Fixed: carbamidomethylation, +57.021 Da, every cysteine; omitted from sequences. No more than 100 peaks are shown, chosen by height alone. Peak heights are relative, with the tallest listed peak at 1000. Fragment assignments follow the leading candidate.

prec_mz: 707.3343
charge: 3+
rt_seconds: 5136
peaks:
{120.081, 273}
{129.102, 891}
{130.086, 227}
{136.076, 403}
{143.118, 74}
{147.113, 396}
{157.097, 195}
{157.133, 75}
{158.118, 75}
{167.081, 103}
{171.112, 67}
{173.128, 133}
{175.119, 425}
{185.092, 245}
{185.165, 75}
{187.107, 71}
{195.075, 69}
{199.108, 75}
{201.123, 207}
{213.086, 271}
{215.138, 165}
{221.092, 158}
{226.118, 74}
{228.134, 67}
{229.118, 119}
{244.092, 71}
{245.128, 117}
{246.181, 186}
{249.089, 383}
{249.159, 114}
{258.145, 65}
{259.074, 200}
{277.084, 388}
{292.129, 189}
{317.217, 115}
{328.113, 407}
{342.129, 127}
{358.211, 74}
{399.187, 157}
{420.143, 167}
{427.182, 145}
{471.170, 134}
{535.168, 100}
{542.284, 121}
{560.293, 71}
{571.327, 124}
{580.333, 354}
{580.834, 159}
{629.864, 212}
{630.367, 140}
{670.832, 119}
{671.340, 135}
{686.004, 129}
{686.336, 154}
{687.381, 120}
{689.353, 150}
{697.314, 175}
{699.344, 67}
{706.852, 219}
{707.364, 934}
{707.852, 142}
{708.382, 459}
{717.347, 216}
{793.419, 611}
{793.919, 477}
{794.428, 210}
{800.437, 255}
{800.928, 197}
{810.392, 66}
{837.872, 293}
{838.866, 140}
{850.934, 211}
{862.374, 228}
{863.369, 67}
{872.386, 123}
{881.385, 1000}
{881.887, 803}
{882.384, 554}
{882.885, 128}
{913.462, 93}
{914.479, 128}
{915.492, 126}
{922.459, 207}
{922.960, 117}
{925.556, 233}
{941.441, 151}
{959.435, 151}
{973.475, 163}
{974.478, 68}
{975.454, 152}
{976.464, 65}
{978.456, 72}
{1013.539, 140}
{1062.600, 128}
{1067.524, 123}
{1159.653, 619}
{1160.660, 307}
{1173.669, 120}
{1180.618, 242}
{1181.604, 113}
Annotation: y1 (147.11), y2 (246.18), y3 (317.22), y9 (925.56), y10 (1062.60), y11 (1159.65), y11(2+) (580.33), y12(2+) (629.86), y13(2+) (687.38), y15(2+) (793.42), y17(2+) (922.46), b2 (277.08), b4 (535.17), y1-H2O (129.10), y1-NH3 (130.09), y11-H2O(2+) (571.33), y17-H2O(2+) (913.46), b2-CH4SO (213.09), b2-H2O (259.07), b3-CH4SO (342.13), b4-CH4SO (471.17), a2 (249.09), precursor-CH4SO(3+) (686.00), int. PDD (328.11), int. PDDV (427.18), int. PHGHI (542.28), y11(2+) 13C (580.83), y12(2+) 13C (630.37), precursor-CH4SO(3+) 13C (686.34), y15(2+) 13C (793.92), y15(2+) 13C2 (794.43), y17(2+) 13C (922.96), y11 13C (1160.66)
Rank 1: M[Oxidation]EEEPDDVPHGHITSLAVK
Match probability: 99%
Modified residues: oxidation on M1
Error: -3.8 ppm
Intensity explained: 40%
Order taken from the database: M1-E2, P5-D6, G11-L16

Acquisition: Taxon: Homo sapiens. Conditions of this sample: run type: fraction series; strain: HEK293; material: cells; dose: 250 µg peptide; fraction: 03. Proteins were digested with trypsin. Fragment ions were generated by HCD.